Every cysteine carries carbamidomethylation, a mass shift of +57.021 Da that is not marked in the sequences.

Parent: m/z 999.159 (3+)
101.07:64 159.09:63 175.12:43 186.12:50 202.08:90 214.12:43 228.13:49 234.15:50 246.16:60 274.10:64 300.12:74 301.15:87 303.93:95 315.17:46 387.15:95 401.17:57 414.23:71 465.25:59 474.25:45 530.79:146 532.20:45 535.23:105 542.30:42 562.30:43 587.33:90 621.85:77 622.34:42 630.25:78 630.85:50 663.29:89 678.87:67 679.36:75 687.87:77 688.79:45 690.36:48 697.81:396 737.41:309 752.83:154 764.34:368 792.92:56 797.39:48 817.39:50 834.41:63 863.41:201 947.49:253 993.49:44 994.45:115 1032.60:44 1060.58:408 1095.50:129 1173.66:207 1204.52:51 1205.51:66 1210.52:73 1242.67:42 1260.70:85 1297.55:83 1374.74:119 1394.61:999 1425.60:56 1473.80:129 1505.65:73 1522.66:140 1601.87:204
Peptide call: YRIEQGSLILSNVQPSDTMVTQCEAR
Probability correct: 99%
Mods: only the fixed ones | Chemical formula: C125H207N37O44S2 | Calculated mass: 2994.4539 Da | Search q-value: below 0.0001
Matched peaks: y12+ (1394.61) | b9+ (1060.58) | y12++ (697.81) | y6+ (764.34) | b13++ (737.41) | b8+ (947.49) | b10+ (1173.66) | b14+ (1601.87) | y7+ (863.41) | y13-H2O++ (752.83) | b9++ (530.79) | y13+ (1522.66) | y9+ (1095.50) | b13+ (1473.80) | b12+ (1374.74) | y8+ (994.45) | y4+ (535.23) | internal SN (202.08) | b10++ (587.33) | y5+ (663.29) | internal SNV (301.15) | b11+ (1260.70) | y11+ (1297.55) | b12++ (687.87) | b11-H2O++ (621.85) | b12-NH3++ (679.36) | internal PSD (300.12) | y10+ (1210.52) | y13-NH3+ (1505.65) | internal LSNV (414.23) | b12-H2O++ (678.87) | imm. Q (101.07) | b7+ (834.41) | y2+ (246.16) | b8-H2O++ (465.25) | internal PSDT (401.17) | b14-NH3++ (792.92) | b11++ (630.85) | b7-NH3+ (817.39) | internal NV-CO (186.12) | internal VQ (228.13) | b5+ (690.36) | internal LSN (315.17) | b8++ (474.25) | precursor-NH3+++ (993.49) | y1+ (175.12) | internal NV (214.12) | b4+ (562.30) | b11-NH3++ (622.34)

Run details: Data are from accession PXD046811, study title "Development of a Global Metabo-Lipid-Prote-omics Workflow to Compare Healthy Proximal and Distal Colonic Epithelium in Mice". The sample originates from Mus musculus. enzyme=trypsin. Instrument and fragmentation method: Q Exactive HF-X, HCD.